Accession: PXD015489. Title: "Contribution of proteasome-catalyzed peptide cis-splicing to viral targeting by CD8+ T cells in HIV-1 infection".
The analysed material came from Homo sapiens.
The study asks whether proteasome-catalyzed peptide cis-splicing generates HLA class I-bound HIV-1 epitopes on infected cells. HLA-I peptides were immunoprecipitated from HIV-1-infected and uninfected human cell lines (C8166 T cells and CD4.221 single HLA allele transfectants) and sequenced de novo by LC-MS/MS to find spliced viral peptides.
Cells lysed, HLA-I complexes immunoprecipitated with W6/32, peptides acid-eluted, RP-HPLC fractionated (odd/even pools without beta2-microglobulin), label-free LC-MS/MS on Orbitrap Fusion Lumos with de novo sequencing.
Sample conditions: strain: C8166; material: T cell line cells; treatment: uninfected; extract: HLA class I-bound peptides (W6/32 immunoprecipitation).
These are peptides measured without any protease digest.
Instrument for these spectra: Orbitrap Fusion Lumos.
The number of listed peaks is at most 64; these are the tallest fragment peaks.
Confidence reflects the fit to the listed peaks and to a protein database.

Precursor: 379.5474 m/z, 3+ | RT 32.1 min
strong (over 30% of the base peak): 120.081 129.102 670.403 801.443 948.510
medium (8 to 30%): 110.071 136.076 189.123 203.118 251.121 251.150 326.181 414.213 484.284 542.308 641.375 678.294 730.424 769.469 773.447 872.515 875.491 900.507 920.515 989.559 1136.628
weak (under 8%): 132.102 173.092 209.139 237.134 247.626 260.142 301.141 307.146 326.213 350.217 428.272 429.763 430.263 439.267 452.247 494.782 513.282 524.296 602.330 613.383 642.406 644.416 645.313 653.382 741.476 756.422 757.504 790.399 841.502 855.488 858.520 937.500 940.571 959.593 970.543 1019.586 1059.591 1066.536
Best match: FMKKYIHVA (confidence 0.99)
Modifications: none | Calculated monoisotopic mass: 1135.6212 Da | Precursor error: -0.7 ppm | Intensity explained: 44% | Cleavages seen: 8 of 8 | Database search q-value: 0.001 | Source protein: DNA replication licensing factor MCM3 (MCM3, P25205)
Matched peaks: immonium F (120.081) | b7 (948.510) | a2 (251.121) | y8 (989.559) | internal KYIH (542.308) | y6 (730.424) | a7 (920.515) | internal YIH (414.213) | y3 (326.181) | immonium H (110.071) | y2 (189.123) | immonium Y (136.076) | parent (1136.628) | y5 (602.330) | y7 (858.520) | y4 (439.267) | internal IHV (350.217) | y7(2+) (429.763) | internal YIHV (513.282) | b8(2+) (524.296)